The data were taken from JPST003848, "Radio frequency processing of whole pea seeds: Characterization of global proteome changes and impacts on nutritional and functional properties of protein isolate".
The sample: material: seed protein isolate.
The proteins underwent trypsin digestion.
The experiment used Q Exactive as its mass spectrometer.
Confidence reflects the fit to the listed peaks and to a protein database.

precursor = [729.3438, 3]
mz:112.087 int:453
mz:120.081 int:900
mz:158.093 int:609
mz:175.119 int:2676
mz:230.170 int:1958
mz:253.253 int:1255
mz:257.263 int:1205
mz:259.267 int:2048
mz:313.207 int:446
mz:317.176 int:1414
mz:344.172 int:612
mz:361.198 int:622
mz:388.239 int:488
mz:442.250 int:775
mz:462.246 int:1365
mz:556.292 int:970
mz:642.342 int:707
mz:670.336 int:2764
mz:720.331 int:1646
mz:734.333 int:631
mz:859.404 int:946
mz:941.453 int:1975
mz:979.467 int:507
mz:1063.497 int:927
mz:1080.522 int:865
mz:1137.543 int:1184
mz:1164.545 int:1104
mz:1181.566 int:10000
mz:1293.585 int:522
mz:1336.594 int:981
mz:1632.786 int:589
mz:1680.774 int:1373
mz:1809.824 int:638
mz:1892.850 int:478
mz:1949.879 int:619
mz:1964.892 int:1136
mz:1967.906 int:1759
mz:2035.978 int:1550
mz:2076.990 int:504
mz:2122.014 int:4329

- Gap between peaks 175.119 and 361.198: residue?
  Gap: 186.079 | Match: tryptophan (W) | Residue mass: 186.079

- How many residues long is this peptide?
  It has 17 residues.

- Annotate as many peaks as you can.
  175.119 y1, 361.198 y2, 462.246 y3, 720.331 y5, 1080.522 y8, 1181.566 y9, 1680.774 y15, 1809.824 y16, 734.333 b5, 158.093 y1-NH3, 344.172 y2-NH3, 859.404 y6-NH3, 1063.497 y8-NH3, 1164.545 y9-NH3, 1336.594 y11-NH3, 442.250 b2-CH4SO, 556.292 b4-CH4SO, 670.336 b5-CH4SO, 941.453 b8-CH4SO, 112.087 Imm-R-NH3, 120.081 Imm-F, 230.170 whole tag

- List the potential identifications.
  [+229.1629]-M[+15.9949]EGGNVGDTGFREETWR - 0.99

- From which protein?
  Late embryogenesis abundant protein ECP63-like domain-containing protein (KIW84_062107, A0A9D5A5D8, Pisum sativum), residues 303 to 319.

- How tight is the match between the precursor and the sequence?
  Calculated m/z: 729.3427; error: +1.6 ppm.